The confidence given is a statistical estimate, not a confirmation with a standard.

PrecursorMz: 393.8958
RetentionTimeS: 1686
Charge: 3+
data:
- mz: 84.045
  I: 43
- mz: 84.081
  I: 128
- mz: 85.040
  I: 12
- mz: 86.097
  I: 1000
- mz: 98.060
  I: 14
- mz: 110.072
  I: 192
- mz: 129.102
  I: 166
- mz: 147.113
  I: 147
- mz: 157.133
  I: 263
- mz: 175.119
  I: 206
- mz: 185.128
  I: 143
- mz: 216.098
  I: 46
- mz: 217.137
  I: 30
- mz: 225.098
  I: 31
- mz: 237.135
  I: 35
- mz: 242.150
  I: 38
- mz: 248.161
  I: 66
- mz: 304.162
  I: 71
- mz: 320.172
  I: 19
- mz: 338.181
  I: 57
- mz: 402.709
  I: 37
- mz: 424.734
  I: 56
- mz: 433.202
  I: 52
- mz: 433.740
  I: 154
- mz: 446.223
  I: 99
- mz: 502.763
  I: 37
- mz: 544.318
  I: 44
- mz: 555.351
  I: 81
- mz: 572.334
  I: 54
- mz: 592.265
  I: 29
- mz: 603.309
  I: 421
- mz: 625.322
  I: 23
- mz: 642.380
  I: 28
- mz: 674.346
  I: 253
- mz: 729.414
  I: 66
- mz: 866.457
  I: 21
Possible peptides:
- ITVHSSPPLTK [secure]
PTMs: none; Precursor error: -0.3 ppm; Explained intensity: 56%; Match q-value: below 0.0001; Neutral mass: 1178.666 Da; Residues the ladder does not order: I1-V3, P7-L9
Fragment ions: y1 at 147.113, y2 at 248.161, y5 at 555.351, y6 at 642.380, y7 at 729.414, y8^2 at 433.740, b6 at 625.322, y1-H2O at 129.102, y8-H2O^2 at 424.734, b6-H2O^2 at 304.162, int(HS) at 225.098, int(VH) at 237.135, int(TVH-H2O) at 320.172, int(TVH) at 338.181, imm. K-NH3 at 84.081, imm. L/I at 86.097, imm. H at 110.072

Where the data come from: The sample was obtained from Mus musculus. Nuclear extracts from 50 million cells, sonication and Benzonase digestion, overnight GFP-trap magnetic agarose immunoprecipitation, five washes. Sample conditions: material: nuclear extract; extract: GFP-trap immunoprecipitate. The proteins had been digested by trypsin. Spectra from Q Exactive HF-X, fragmentation method HCD.